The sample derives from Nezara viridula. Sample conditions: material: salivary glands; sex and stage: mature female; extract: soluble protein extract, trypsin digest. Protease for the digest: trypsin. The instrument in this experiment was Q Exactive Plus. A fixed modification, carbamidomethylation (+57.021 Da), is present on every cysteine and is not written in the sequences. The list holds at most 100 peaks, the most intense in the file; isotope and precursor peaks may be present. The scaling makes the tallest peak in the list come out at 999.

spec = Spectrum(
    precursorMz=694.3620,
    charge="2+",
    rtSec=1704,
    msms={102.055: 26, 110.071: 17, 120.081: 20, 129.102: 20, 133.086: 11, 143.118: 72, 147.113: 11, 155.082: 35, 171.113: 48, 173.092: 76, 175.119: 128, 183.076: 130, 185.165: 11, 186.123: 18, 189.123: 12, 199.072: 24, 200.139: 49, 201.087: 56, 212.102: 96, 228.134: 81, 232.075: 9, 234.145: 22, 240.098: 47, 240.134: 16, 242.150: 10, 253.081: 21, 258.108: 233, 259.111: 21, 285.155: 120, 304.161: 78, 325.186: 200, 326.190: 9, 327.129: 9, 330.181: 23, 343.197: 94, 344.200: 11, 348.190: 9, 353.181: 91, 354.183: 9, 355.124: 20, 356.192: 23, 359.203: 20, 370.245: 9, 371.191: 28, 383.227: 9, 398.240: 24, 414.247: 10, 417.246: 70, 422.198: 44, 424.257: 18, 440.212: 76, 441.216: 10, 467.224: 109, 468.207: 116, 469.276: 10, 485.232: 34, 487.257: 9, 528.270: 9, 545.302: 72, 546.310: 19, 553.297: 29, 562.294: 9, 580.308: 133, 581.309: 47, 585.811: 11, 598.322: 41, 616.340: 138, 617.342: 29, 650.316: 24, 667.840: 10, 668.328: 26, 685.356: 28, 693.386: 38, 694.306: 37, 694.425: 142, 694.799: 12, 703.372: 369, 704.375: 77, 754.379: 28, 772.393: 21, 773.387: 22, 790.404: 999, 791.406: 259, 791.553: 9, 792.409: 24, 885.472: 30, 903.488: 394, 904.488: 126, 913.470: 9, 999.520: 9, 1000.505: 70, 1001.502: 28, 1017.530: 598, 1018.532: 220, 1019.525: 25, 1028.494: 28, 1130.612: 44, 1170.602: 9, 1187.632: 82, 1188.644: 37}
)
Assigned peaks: 102.055 (a1) | 143.118 (int(GL-CO)) | 171.113 (int(GL)) | 173.092 (a2) | 175.119 (y1) | 183.076 (b2-H2O) | 200.139 (int(LN-CO)) | 201.087 (b2) | 228.134 (int(LN)) | 240.098 (b3-H2O) | 242.150 (int(QI)) | 258.108 (b3) | 259.111 (b3 iso1) | 285.155 (int(GLN)) | 304.161 (y2) | 343.197 (a4) | 344.200 (a4 iso1) | 353.181 (b4-H2O) | 354.183 (b4-H2O iso1) | 356.192 (int(AGLN)) | 371.191 (b4) | 398.240 (int(GLNL)) | 417.246 (y3) | 467.224 (b5-H2O) | 468.207 (b5-NH3) | 485.232 (b5) | 545.302 (y4) | 546.310 (y4 iso1) | 580.308 (b6-H2O) | 581.309 (b6-H2O iso1) | 585.811 (y11-NH3^2) | 598.322 (b6) | 616.340 (y5) | 617.342 (y5 iso1) | 668.328 (b7-NH3) | 685.356 (b7) | 703.372 (y6) | 704.375 (y6 iso1) | 790.404 (y7) | 791.406 (y7 iso1) | 792.409 (y7 iso2) | 885.472 (y8-H2O) | 903.488 (y8) | 904.488 (y8 iso1) | 999.520 (y9-H2O) | 1000.505 (y9-NH3) | 1001.502 (y9-NH3 iso1) | 1017.530 (y9) | 1018.532 (y9 iso1) | 1130.612 (y10) | 1170.602 (y11-NH3) | 1187.632 (y11) | 1188.644 (y11 iso1)
First choice: EAGLNLSSAQIER - 99%
Elemental formula: C57H98N18O22
Calculated monoisotopic mass: 1386.7103 Da
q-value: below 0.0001
Protein: Troponin T (NEZAVI_LOCUS3677, A0A9P0H0J7)
Taxon: Nezara viridula
Neutral mass: 1386.709 Da
Stretches of unproven order: E1-A2